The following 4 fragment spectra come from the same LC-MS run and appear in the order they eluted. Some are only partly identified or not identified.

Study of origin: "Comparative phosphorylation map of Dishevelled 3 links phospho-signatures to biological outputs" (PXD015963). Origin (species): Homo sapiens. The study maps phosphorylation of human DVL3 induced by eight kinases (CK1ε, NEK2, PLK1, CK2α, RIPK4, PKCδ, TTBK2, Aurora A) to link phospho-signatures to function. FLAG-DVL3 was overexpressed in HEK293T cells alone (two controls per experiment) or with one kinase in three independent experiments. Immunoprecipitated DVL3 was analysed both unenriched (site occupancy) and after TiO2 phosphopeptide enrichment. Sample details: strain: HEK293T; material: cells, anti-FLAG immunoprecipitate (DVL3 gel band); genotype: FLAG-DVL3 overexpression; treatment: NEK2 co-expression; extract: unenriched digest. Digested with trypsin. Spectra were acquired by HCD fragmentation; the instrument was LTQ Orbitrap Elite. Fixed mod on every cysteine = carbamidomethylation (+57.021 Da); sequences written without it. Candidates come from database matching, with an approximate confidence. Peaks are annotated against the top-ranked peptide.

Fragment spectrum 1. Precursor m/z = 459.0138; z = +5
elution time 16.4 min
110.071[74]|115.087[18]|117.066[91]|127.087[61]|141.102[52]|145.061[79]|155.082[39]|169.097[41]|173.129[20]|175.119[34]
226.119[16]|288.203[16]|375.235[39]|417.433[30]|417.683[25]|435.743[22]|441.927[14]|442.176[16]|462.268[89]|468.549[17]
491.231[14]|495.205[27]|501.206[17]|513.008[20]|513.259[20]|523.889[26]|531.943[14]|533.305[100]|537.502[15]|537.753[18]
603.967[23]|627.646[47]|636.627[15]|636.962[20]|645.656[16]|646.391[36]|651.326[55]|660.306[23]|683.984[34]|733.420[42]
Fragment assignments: 110.071: imm. H; 117.066: a2; 127.087: int. GP-CO; 141.102: int. PA-CO; 145.061: b2; 155.082: int. GP; 169.097: int. PA; 175.119: y1; 226.119: int. GPA; 288.203: y2; 375.235: y3; 435.743: y8^2; 462.268: y4; 533.305: y5; 636.627: y16^3; 636.962: y16^3 isotope; 646.391: y6; 660.306: y17^3; 683.984: y18^3; 733.420: y7
Best hit: SGPAAS(ph)EHSHRSHHSLASSLR
Match probability: 45%
Other contenders: SGPAASEHS(ph)HRSHHSLASSLR (30%); SGPAASEHSHRS(ph)HHSLASSLR (15%)
These differ only in where the modification sits.
Protein's organism: Homo sapiens

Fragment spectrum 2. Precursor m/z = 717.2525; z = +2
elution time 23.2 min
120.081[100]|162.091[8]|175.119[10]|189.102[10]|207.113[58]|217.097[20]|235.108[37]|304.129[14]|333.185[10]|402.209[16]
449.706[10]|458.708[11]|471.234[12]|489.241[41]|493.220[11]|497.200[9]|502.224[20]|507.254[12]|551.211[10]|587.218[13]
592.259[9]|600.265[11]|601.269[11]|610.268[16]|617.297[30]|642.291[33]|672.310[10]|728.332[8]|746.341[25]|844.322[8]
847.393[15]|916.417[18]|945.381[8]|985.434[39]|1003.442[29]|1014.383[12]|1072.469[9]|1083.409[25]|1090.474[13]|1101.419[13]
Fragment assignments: 120.081: imm. F; 175.119: y1; 207.113: a2; 217.097: b2-H2O; 235.108: b2; 304.129: b3-H2O; 333.185: y3; 402.209: y4-H3PO4; 489.241: y5-H3PO4; 551.211: y10-H3PO4^2; 587.218: y5; 617.297: y6-H3PO4; 746.341: y7-H3PO4; 844.322: y7; 847.393: y8-H3PO4; 945.381: y8; 1014.383: y9-H3PO4; 1101.419: y10-H3PO4
Best hit: FSSS(ph)TEQSS(ph)ASR
Match probability: 50%
Other contenders: FSSS(ph)TEQSSAS(ph)R (20%); FSS(ph)STEQSS(ph)ASR (15%); FSS(ph)STEQSSAS(ph)R (5%)
These differ only in where the modification sits.

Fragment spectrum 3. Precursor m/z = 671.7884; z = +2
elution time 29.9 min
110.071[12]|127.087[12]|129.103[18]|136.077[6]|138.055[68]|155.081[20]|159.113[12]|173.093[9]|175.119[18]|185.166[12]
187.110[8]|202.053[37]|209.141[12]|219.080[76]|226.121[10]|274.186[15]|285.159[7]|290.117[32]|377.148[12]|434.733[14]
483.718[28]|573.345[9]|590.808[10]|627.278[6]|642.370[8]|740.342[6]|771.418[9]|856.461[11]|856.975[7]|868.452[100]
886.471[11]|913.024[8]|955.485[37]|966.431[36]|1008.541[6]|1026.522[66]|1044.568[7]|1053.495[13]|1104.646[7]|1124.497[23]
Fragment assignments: 155.081: b2-CH4SO; 175.119: y1; 219.080: b2; 226.121: b3-CH4SO; 274.186: y2; 290.117: b3; 377.148: b4; 434.733: y8-H3PO4^2; 483.718: y8^2; 740.342: y6; 868.452: y8-H3PO4; 955.485: y9-H3PO4; 966.431: y8; 1026.522: y10-H3PO4; 1124.497: y10
Best hit: AM(ox)ASPES(ph)GLEVR
Match probability: 99%
Other contenders: -
Mods: oxidation on M2 and phosphorylation on S7
Protein's organism: Homo sapiens

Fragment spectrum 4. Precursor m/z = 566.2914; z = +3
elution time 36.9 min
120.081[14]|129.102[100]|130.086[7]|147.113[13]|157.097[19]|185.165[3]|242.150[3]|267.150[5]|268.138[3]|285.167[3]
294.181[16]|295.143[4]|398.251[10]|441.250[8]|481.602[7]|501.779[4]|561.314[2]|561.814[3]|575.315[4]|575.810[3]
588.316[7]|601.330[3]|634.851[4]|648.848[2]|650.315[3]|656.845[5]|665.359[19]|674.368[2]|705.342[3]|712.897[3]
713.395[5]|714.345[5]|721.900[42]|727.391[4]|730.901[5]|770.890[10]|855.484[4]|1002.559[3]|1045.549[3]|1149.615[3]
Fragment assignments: 120.081: imm. F; 129.102: a2; 130.086: y1-NH3; 147.113: y1; 157.097: b2; 242.150: int. LQ; 267.150: int. FF-CO; 285.167: int. QR; 294.181: y2; 295.143: int. FF; 398.251: int. LQR; 441.250: y3; 588.316: y4; 601.330: y9-H3PO4^2; 650.315: y9^2; 665.359: y10-H3PO4^2; 705.342: y10-H2O^2; 714.345: y10^2; 721.900: y11-H3PO4^2; 770.890: y11^2; 1045.549: y8-H3PO4
Best hit: GVLQRPS(ph)YKFFFK
Match probability: 99%
Other contenders: -
Mods: phosphorylation on S7
Protein's organism: Homo sapiens